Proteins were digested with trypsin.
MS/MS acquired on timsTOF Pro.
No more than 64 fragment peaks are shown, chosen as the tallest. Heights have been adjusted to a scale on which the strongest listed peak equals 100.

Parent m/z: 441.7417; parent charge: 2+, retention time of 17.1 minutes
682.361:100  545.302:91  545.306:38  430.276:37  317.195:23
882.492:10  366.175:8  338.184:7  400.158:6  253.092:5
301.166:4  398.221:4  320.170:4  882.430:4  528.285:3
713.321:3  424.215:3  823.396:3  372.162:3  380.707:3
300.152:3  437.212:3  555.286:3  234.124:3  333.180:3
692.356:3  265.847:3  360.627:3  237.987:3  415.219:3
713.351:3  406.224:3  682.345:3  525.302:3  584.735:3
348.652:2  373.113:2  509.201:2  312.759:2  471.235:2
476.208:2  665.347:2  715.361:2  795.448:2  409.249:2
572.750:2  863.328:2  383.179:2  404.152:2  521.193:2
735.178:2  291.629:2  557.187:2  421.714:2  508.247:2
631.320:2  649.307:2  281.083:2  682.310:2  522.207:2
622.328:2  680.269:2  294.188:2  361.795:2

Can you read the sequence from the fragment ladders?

For precursor m/z 441.7417 and charge 2+: neutral mass 881.469 Da.

The y series is read from the C-terminus and starts from water plus a proton (19.018):
y? 317.195: +298.177 = an unresolved gap
y? 430.276: +113.081 = L/I
y? 545.302: +115.026 = D
y? 682.361: +137.059 = H
y? 795.448: +113.087 = L/I
MH+ - last y ion: 87.03 = S

So far the sequence reads SLHDL[298.177 Da], with masses in place of the unread parts. Leu and Ile weigh the same, so both are written L.

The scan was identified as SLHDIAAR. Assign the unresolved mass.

- AAR: calculated 298.175, observed 298.177
Peptide mass: 881.472 Da (calculated).

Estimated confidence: very strong, 99%
Peaks accounted for: 682.361 -> y6 | 545.302 -> y5 | 430.276 -> y4 | 317.195 -> y3 | 366.175 -> int(LHD) | 338.184 -> b3 | 253.092 -> int(HD) | 398.221 -> y7^2 | 320.170 -> b3-H2O | 528.285 -> y5-NH3 | 300.152 -> int(DIA) | 437.212 -> int(HDIA) | 665.347 -> y6-NH3 | 795.448 -> y7